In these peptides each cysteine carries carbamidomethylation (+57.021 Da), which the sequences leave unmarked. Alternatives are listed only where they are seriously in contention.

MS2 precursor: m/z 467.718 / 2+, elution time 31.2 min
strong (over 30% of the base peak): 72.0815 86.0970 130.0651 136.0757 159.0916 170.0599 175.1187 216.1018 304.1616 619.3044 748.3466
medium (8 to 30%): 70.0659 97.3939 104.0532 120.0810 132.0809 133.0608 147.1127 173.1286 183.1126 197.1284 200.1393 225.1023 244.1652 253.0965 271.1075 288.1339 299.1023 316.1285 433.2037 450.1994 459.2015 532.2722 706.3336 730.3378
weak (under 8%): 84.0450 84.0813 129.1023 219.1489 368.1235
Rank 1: WESVEER (high, 99%)
Elemental formula: C40H59N11O15 | Calculated monoisotopic mass: 933.4192 Da | Backbone bonds with an ion: 6 of 6 | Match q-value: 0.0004 | Protein: Uncharacterized protein (PLOB_00019250, A0ABN8REA8) | Position in protein: 171-177 | Taxon: Porites lobata | Measured neutral mass: 933.421 Da | Order not fixed by the main ion series: none
Peak identities: y1 (175.12), y2 (304.16), y3 (433.20), y4 (532.27), y5 (619.30), y6 (748.35), b2 (316.13), y6-H2O (730.34), a2 (288.13), precursor-NH3++ (459.20), immonium V (72.08), immonium E-H2O (84.05), immonium W (159.09)

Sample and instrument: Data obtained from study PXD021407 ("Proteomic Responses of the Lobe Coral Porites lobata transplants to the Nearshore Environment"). The sample originates from Porites lobata. The enzyme used for digestion was trypsin. Spectra were acquired by HCD fragmentation; the instrument was Q Exactive.